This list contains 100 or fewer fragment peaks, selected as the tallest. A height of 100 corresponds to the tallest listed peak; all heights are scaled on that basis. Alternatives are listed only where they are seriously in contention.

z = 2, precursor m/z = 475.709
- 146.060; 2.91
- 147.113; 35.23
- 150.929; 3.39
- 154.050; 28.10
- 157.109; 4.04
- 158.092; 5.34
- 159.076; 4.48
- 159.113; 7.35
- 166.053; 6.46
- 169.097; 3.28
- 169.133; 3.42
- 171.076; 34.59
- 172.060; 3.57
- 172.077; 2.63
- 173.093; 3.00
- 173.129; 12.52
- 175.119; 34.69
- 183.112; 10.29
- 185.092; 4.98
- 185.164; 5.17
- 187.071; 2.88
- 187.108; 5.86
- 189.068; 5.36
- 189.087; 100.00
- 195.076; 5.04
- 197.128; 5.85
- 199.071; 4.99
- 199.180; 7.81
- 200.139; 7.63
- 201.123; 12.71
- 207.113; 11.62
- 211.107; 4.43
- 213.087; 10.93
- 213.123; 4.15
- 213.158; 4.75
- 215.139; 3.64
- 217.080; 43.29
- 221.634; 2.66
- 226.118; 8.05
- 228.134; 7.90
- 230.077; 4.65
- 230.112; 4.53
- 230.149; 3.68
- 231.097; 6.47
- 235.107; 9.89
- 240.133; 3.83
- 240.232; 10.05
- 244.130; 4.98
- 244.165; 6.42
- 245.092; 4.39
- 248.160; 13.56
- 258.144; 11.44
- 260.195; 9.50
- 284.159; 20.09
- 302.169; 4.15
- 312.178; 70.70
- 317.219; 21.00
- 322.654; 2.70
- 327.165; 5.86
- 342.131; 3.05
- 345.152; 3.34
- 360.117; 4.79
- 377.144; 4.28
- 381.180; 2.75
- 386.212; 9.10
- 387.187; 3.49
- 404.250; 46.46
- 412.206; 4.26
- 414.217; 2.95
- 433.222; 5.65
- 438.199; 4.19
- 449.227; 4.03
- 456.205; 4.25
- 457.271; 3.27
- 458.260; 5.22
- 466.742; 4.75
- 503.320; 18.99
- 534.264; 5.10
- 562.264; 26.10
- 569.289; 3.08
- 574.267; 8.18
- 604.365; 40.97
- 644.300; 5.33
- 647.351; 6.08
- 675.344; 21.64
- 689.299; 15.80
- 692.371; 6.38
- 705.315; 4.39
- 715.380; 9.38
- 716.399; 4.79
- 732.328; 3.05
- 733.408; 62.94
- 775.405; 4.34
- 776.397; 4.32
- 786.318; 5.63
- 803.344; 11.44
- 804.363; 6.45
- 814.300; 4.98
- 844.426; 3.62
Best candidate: FNDFDHR (confidence 98%)
Modified residues: none | Chemical formula: C42H55N13O13 | Backbone bonds with an ion: 5 of 6 | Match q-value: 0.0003 | Protein match: SAFB-like transcription modulator (SLTM, Q9NWH9) | Neutral mass: 949.403 Da
Peak annotations: 157.109 -> y1-H2O; 158.092 -> y1-NH3; 175.119 -> y1; 245.092 -> b2-NH3; 312.178 -> y2; 345.152 -> y5++; 360.117 -> b3-NH3; 377.144 -> b3; 574.267 -> y4; 689.299 -> y5; 786.318 -> y6-NH3; 803.344 -> y6

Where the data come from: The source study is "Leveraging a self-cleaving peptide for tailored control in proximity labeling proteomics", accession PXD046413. The origin of the sample is Homo sapiens. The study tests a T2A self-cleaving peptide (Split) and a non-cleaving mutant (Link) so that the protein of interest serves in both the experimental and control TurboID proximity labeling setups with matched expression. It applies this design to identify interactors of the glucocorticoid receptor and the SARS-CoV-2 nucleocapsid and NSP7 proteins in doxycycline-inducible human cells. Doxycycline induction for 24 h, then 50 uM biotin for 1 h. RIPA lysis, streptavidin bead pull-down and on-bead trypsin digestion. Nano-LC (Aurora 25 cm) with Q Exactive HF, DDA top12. Experimental condition: material: cells; extract: streptavidin pull-down of biotinylated proteins. Protease used: trypsin. The measurements were made on Q Exactive HF. Processing: isotope clusters collapsed and converted to charge 1; other peaks left as measured.